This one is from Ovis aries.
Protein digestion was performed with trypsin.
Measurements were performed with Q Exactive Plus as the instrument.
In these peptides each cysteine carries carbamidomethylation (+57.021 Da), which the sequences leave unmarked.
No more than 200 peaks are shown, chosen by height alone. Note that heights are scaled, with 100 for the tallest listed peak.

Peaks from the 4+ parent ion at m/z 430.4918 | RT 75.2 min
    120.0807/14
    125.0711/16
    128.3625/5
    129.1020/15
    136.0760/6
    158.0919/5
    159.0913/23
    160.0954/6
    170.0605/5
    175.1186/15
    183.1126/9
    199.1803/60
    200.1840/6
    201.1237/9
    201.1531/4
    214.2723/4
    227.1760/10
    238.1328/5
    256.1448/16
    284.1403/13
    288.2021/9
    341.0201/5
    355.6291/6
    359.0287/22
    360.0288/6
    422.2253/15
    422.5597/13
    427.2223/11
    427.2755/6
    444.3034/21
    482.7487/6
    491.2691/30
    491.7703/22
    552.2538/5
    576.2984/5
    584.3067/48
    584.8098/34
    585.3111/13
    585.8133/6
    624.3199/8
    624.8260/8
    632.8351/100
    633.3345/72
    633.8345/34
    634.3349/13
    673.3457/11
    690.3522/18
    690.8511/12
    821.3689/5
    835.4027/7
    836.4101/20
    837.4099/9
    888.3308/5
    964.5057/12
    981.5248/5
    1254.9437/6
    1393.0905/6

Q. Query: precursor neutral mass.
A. In daltons, 1717.938, from (m/z − 1.00728) × 4.

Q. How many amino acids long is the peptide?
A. It contains 13 residues.

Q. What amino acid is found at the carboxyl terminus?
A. That is arginine (R).

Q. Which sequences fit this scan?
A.
#1 IIIDPWKYMDRLR, probability 99%

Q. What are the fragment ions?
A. 175.1186: y1; 288.2021: y2; 444.3034: y3; 427.2223: y6++; 981.5248: y7; 491.2691: y7++; 584.3067: y8++; 632.8351: y9++; 422.2253: y9+++; 690.3522: y10++; 227.1760: b2; 158.0919: y1-NH3; 427.2755: y3-NH3; 673.3457: y5-NH3; 836.4101: y6-NH3; 964.5057: y7-NH3; 482.7487: y7-NH3++; 624.3199: y9-NH3++; 199.1803: a2; 256.1448: int PW-CO; 284.1403: int PW; 821.3689: int PWKYMD; 136.0760: imm(Y); 159.0913: imm(W); 160.0954: imm(W) isotope; 200.1840: a2 isotope; 422.5597: y9+++ isotope; 491.7703: y7++ isotope; 584.8098: y8++ isotope; 585.3111: y8++ 2nd isotope; 585.8133: y8++ 3rd isotope; 624.8260: y9-NH3++ isotope; 633.3345: y9++ isotope; 633.8345: y9++ 2nd isotope; 634.3349: y9++ 3rd isotope; 690.8511: y10++ isotope; 837.4099: y6-NH3 isotope

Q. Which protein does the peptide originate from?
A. Uncharacterized protein (A0AC11DZQ5), residues 55 to 67.